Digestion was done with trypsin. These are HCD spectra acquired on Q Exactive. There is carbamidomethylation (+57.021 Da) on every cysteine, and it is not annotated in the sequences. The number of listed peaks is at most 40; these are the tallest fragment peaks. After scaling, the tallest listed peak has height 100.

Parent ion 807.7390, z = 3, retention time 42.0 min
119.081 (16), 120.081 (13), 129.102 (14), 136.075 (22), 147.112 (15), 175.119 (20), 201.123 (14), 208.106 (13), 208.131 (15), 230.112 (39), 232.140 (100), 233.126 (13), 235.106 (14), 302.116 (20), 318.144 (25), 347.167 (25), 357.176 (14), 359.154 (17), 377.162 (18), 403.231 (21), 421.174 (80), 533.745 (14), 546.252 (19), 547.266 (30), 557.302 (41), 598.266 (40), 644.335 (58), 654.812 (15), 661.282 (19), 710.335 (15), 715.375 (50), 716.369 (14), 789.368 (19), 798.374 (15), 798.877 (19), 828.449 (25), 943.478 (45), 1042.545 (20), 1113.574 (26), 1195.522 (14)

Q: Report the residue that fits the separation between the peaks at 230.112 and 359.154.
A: The two peaks differ by 129.042; this matches glutamate (E), residue mass 129.043.

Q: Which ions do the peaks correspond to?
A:
  175.119 y1
  232.140 y2
  347.167 y3
  557.302 y5
  644.335 y6
  715.375 y7
  828.449 y8
  943.478 y9
  1042.545 y10
  1113.574 y11
  230.112 b2
  359.154 b3
  533.745 b9(2+)
  1195.522 b10
  598.266 b10(2+)
  654.812 b11(2+)
  201.123 internal LS

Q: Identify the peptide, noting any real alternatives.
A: {"TQELSQHNQEIAVDLASPLN(+0.98)GR": "98%"}

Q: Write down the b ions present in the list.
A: b2, b3, b9, b10 and b11.